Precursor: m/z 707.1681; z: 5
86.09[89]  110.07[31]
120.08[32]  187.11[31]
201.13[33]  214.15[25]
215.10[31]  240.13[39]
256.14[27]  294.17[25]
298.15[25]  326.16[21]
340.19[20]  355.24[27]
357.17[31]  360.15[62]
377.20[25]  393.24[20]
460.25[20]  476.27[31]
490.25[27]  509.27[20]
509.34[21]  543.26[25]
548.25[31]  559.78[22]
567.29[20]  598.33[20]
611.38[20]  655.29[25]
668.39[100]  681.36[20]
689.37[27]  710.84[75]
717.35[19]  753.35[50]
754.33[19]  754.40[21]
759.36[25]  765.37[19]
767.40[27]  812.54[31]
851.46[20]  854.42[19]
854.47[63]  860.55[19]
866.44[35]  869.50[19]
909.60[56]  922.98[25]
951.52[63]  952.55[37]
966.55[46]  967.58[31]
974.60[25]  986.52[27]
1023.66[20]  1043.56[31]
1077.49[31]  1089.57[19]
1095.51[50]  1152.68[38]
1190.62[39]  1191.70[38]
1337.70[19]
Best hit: HDQDRDGALSPVELQSLFSVFPAAPWGPELPR, 60%
Assigned peaks: 951.52 y8, 1190.62 y11, 1337.70 y12, 548.25 b10++, 710.84 b13++, 1077.49 b10-H2O, 86.09 imm L/I, 120.08 imm F

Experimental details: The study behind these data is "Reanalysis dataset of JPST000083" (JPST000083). The sample is from Homo sapiens. Sample details: strain: 414C2 induced pluripotent stem cell line; material: cells. Cleaved with trypsin. Which instrument? TripleTOF 5600.